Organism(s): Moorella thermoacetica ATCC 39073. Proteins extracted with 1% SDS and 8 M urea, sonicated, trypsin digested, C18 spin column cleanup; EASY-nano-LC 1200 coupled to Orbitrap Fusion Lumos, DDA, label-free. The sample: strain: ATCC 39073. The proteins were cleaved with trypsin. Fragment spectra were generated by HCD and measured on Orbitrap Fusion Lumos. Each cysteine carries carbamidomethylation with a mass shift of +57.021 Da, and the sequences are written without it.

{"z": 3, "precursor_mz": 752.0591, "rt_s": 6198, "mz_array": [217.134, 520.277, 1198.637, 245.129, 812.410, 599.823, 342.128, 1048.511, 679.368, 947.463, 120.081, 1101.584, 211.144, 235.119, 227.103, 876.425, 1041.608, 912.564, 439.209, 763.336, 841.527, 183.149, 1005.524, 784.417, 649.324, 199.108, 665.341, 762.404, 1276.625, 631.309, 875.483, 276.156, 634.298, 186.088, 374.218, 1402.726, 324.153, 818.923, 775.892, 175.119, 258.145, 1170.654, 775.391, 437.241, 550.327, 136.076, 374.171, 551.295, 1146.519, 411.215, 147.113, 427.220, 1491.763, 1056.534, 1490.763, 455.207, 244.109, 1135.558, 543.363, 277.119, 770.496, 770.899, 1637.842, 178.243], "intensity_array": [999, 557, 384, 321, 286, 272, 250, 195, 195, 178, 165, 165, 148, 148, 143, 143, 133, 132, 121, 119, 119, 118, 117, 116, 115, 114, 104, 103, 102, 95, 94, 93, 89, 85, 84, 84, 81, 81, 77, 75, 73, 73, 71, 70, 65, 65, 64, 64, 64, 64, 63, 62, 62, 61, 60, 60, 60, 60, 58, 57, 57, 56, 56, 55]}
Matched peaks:
147.113,y1 +K
276.156,y2 +E
520.277,y4 +PF
649.324,y5 +E
762.404,y6 +I
875.483,y7 +I
1101.584,y9 +PE
551.295,y9^2
1198.637,y10 +P
599.823,y10^2
1402.726,y12 +GF
818.923,y14^2 +PH
1005.524,y17^2 +PLY
245.129,b2 +PF
1056.534,b9
258.145,y2-18
631.309,y5-18
217.134,a2
183.149,internal PL-28
199.108,internal PE-28
211.144,internal PL
227.103,internal PE
235.119,internal PH
277.119,internal FE
324.153,internal PPE
374.171,internal EPF
437.241,internal PPEI
439.209,internal PHGF
455.207,internal YPHG
550.327,internal PPEII
665.341,internal PLYPHG
679.368,internal PPEIIE
120.081,immonium F
136.076,immonium Y
First choice: PFPLYPHGFPPEIIEPFEK
Posterior probability: 0.98
PTMs: none
Elemental formula: C113H156N22O27
Precursor mass error: +2.0 ppm
Cleavages seen: 11 of 18
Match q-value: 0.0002
Order not shown by the fragments: P1-F2, P3-Y5, P6-H7, G8-F9, P11-E12, P16-F17